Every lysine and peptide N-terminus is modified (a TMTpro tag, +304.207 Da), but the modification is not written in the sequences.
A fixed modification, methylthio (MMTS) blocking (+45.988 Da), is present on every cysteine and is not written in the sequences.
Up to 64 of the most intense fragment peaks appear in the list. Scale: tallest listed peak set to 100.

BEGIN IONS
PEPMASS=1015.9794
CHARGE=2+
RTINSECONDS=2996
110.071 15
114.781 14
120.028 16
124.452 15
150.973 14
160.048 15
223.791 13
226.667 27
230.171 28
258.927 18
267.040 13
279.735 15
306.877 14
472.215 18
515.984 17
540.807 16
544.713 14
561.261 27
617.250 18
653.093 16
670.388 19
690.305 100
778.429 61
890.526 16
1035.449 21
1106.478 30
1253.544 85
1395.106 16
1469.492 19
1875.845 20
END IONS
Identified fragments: y5+ = 561.261, y6+ = 690.305, y10+ = 1106.478, y11+ = 1253.544, b5+ = 778.429, int(DERA) = 472.215
Best candidate: GTVTDFPGFDERADAE [85%]
Modified residues: only the fixed ones; Molecular formula: C82[13C]7H132N20[15N]2O32; Calculated monoisotopic mass: 2029.9554 Da; Error: -5.5 ppm; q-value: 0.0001; Protein: Annexin A5 (ANXA5, P08758); Residues: 7-22; Measured neutral mass: 2029.944 Da

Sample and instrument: Material from Homo sapiens was analysed. enzyme=trypsin. Precursors were fragmented using HCD; instrument: Orbitrap Exploris 480.